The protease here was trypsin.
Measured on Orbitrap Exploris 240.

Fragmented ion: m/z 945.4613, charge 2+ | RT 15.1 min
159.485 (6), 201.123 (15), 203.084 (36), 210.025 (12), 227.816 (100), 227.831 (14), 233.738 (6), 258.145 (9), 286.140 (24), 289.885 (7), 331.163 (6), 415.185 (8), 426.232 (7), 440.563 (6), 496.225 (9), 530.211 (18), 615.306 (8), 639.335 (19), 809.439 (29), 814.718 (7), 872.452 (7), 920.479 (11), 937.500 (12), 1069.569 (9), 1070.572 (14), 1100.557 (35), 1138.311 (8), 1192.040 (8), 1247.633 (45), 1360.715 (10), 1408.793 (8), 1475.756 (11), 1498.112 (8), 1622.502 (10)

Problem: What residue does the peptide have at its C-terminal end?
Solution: Lysine (K)

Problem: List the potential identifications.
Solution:
1) DGLEDIFYQGLSEYLK: 99%

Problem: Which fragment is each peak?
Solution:
201.123,internal LS
258.145,a3
286.140,b3
415.185,b4
530.211,b5
639.335,y5
809.439,y7
920.479,y8-NH3
937.500,y8
1100.557,y9
1247.633,y10
1360.715,y11
1475.756,y12

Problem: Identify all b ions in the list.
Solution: b3, b4 and b5.

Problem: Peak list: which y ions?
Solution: y5, y7, y8, y9, y10, y11 and y12.